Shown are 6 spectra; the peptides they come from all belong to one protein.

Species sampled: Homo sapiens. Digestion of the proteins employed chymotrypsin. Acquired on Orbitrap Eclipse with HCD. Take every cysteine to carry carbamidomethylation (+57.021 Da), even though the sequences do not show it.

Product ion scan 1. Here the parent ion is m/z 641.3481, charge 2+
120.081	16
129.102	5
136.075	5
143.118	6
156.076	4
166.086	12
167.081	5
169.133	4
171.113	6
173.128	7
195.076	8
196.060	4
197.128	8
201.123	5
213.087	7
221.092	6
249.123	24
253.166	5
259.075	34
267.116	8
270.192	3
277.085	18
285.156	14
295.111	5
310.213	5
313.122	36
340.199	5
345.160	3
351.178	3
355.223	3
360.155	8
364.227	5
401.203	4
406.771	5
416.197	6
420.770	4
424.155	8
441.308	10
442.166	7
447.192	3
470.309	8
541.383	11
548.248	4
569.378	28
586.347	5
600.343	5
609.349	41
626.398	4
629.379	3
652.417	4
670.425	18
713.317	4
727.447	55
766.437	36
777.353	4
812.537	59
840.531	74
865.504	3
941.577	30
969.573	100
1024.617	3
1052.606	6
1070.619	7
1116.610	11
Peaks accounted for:
m/z 166.086: y1 +F
m/z 313.122: y2 +M(+15.99)
m/z 442.166: y3 +E
m/z 713.317: y6 +TGI
m/z 270.192: b2 +IR
m/z 470.309: b4 +TV
m/z 569.378: b5 +V
m/z 670.425: b6 +T
m/z 727.447: b7 +G
m/z 364.227: b7++
m/z 840.531: b8 +I
m/z 420.770: b8++
m/z 969.573: b9 +E
m/z 1116.610: b10 +M(+15.99)
m/z 249.123: y2-CH4SO
m/z 295.111: y2-H2O
m/z 424.155: y3-H2O
m/z 253.166: b2-NH3
m/z 652.417: b6-H2O
m/z 355.223: b7-H2O++
m/z 1052.606: b10-CH4SO
m/z 541.383: a5
m/z 812.537: a8
m/z 941.577: a9
m/z 609.349: prec-CH4SO++
m/z 143.118: GI-CO internal
m/z 171.113: GI internal
m/z 173.128: TV-CO internal
m/z 201.123: TV internal
m/z 259.075: EM(+15.99)-H2O internal
m/z 277.085: EM(+15.99) internal
m/z 401.203: TGIE internal
m/z 447.192: GIEM(+15.99) internal
m/z 120.081: F immonium
Candidate peptides:
1) IRTVVTGIEM(+15.99)F (99%)

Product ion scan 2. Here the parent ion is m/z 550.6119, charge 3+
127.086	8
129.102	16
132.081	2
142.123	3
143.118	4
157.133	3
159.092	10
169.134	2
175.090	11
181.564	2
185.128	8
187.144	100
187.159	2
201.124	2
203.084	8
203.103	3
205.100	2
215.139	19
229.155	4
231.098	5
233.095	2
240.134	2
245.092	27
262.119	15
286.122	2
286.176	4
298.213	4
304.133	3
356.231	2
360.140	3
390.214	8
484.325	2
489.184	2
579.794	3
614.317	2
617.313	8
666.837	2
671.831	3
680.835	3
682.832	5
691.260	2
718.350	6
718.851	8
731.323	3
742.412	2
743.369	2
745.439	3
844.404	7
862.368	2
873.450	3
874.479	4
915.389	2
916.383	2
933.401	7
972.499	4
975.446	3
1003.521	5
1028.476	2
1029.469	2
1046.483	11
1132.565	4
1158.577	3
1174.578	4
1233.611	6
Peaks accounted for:
m/z 262.119: y2 +WG
m/z 390.214: y3 +K
m/z 745.439: y6 +KNI
m/z 874.479: y7 +E
m/z 1003.521: y8 +E
m/z 1132.565: y9 +E
m/z 1233.611: y10 +T
m/z 617.313: y10++
m/z 682.832: y11++ +M
m/z 718.350: y12++ +A
m/z 215.139: b2 +TL
m/z 286.176: b3 +A
m/z 187.144: a2
m/z 157.133: LA-CO internal
m/z 175.090: AM-CO internal
m/z 185.128: LA internal
m/z 203.084: AM internal
m/z 203.103: TE-CO internal
m/z 205.100: MT-CO internal
m/z 231.098: TE internal
m/z 233.095: MT internal
m/z 286.122: AMT-H2O internal
m/z 304.133: AMT internal
m/z 356.231: KNI internal
m/z 360.140: TEE internal
m/z 484.325: KNIK internal
m/z 489.184: TEEE internal
m/z 159.092: W immonium
m/z 718.851: y12++ isotope
Candidate peptides:
1) TLAMTEEEKNIKWG (99%)

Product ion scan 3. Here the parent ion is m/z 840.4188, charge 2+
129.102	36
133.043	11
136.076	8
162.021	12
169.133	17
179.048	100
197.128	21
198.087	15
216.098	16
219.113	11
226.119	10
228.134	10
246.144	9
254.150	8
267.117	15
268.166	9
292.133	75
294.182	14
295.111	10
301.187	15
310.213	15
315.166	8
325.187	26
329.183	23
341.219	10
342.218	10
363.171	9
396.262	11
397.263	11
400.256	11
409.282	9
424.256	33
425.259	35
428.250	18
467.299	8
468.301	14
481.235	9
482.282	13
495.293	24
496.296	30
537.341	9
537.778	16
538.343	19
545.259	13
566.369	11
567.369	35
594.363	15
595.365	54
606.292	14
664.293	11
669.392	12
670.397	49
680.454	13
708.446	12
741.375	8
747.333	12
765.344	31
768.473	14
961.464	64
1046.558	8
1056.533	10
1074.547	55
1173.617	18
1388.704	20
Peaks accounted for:
m/z 179.048: y1 +C
m/z 292.133: y2 +L
m/z 363.171: y3 +A
m/z 606.292: y6 +VGS
m/z 664.293: b6
m/z 765.344: b7 +T
m/z 961.464: b9 +PV
m/z 481.235: b9++
m/z 1074.547: b10 +I
m/z 537.778: b10++
m/z 1173.617: b11 +V
m/z 1388.704: b14 +GSA
m/z 747.333: b7-H2O
m/z 1056.533: b10-H2O
m/z 1046.558: a10
m/z 198.087: GSA-H2O internal
m/z 216.098: GSA internal
m/z 310.213: PVI internal
m/z 315.166: KGE internal
m/z 329.183: GSAL internal
m/z 409.282: PVIV internal
m/z 133.043: C(cam) immonium
m/z 136.076: Y immonium
Candidate peptides:
1) GYKGEETPVIVGSALC (99%)

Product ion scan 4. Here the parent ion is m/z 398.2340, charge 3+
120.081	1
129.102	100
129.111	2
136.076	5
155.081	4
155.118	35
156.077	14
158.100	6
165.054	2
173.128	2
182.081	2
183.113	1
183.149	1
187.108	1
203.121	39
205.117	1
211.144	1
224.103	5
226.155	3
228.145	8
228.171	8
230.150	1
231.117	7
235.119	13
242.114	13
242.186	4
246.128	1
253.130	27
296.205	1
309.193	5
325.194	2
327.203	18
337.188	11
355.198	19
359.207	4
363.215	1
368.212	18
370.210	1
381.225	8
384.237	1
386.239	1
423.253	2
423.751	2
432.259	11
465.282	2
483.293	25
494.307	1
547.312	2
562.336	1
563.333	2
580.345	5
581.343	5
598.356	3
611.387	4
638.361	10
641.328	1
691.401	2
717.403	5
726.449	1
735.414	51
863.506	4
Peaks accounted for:
m/z 156.077: y1 +H
m/z 253.130: y2 +P
m/z 381.225: y3 +K
m/z 494.307: y4 +I
m/z 581.343: y5 +S
m/z 638.361: y6 +G
m/z 735.414: y7 +P
m/z 368.212: y7++
m/z 863.506: y8 +K
m/z 432.259: y8++
m/z 547.312: y10++ +MV
m/z 231.117: b2 +VM
m/z 235.119: y2-H2O
m/z 363.215: y3-H2O
m/z 563.333: y5-H2O
m/z 717.403: y7-H2O
m/z 359.207: y7-H2O++
m/z 423.253: y8-H2O++
m/z 423.751: y8-NH3++
m/z 203.121: a2
m/z 224.103: PGS-H2O internal
m/z 242.114: PGS internal
m/z 355.198: PGSI internal
m/z 370.210: KPGS internal
m/z 386.239: GSIK internal
m/z 483.293: PGSIK internal
m/z 580.345: PGSIKP internal
Candidate peptides:
1) VMVKPGSIKPH (99%)

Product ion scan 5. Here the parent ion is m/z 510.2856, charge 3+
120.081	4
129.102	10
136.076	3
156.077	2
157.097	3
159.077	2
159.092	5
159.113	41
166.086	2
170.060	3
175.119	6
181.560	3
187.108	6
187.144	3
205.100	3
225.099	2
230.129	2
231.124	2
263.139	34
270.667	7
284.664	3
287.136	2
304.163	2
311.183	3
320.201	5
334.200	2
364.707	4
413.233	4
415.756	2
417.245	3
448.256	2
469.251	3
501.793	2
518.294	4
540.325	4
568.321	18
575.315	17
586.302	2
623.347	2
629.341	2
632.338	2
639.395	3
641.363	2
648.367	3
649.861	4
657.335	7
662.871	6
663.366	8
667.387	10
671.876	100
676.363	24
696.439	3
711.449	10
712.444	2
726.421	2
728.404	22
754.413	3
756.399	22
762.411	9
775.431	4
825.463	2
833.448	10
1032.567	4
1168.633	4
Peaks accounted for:
m/z 175.119: y1 +R
m/z 304.163: y2 +E
m/z 417.245: y3 +L
m/z 518.294: y4 +T
m/z 575.315: y5 +G
m/z 676.363: y6 +T
m/z 775.431: y7 +V
m/z 1032.567: y10 +GTV
m/z 623.347: y12++ +GR
m/z 671.876: y13++ +P
m/z 448.256: y13+++
m/z 187.108: b2 +SV
m/z 287.136: y2-NH3
m/z 662.871: y13-H2O++
m/z 663.366: y13-NH3++
m/z 159.113: a2
m/z 159.077: GT internal
m/z 311.183: PGR internal
m/z 469.251: PGRGT internal
m/z 568.321: PGRGTV internal
Candidate peptides:
1) SVPGRGTVVTGTLER (99%)

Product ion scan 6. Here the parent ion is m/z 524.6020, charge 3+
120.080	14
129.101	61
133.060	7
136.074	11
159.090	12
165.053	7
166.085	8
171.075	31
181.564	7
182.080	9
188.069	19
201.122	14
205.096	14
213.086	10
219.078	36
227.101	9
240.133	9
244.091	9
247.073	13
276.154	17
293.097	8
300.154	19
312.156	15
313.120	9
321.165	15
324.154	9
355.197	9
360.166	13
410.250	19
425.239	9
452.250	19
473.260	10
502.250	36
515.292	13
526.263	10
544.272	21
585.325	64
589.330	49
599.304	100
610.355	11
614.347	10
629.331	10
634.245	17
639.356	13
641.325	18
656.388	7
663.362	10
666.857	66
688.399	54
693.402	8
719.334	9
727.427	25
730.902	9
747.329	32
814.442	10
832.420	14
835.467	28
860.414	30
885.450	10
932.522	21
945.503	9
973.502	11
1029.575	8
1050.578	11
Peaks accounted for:
m/z 276.154: y2 +KE
m/z 502.250: y4 +PE
m/z 599.304: y5 +P
m/z 300.154: y5++
m/z 663.362: y11++
m/z 247.073: b2 +DM
m/z 634.245: b5 +ACR
m/z 747.329: b6 +I
m/z 860.414: b7 +I
m/z 973.502: b8 +L
m/z 219.078: a2
m/z 719.334: a6
m/z 832.420: a7
m/z 945.503: a8
m/z 324.154: PPE internal
m/z 355.197: PEK internal
m/z 452.250: PPEK internal
Candidate peptides:
1) DMACRIILPPEKE (99%)

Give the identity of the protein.
Elongation factor Tu, mitochondrial (TUFM, P49411).

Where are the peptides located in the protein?
GYKGEETPVIVGSALC (210-225), SVPGRGTVVTGTLER (270-284), IRTVVTGIEMF (302-312), VMVKPGSIKPH (342-352), DMACRIILPPEKE (387-399), TLAMTEEEKNIKWG (442-455).

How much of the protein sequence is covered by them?
Coverage 18% (80/455 residues).